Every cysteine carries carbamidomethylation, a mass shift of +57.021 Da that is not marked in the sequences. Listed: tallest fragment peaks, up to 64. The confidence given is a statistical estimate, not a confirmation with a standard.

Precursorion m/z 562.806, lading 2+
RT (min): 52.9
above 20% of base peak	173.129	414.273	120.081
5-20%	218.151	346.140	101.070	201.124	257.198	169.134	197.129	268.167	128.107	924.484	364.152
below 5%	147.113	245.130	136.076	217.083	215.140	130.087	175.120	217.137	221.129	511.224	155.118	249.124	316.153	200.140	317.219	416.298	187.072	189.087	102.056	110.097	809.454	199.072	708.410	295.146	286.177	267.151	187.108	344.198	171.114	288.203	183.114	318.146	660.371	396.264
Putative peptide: TVDTFFPVAK
Probability: 0.99
Competing matches: -
Molecular formula: C54H81N11O15; Explained intensity: 82%; Measured neutral mass: 1123.597 Da; Order taken from the database: T1-V2
Annotation:
147.113	y(1)
218.151	y(2)
317.219	y(3)
414.273	y(4)
708.410	y(6)
809.454	y(7)
924.484	y(8)
201.124	b(2)
316.153	b(3)
130.087	y(1)-NH3
200.140	y(2)-H2O
396.264	y(4)-H2O
183.114	b(2)-H2O
173.129	a(2)
169.134	internal-PV-CO
171.114	internal-VA
189.087	internal-DT-CO
197.129	internal-PV
199.072	internal-DT-H2O
217.083	internal-DT
221.129	internal-TF-CO
245.130	internal-FP
249.124	internal-TF
267.151	internal-FF-CO
268.167	internal-PVA
295.146	internal-FF
344.198	internal-FPV
346.140	internal-DTF-H2O
364.152	internal-DTF
511.224	internal-DTFF
120.081	imm(F)

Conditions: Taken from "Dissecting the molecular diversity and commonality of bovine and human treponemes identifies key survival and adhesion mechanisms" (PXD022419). Sample conditions: organism: Treponema sp. T19; material: cell pellet. Protease used: trypsin. Recorded on Q Exactive.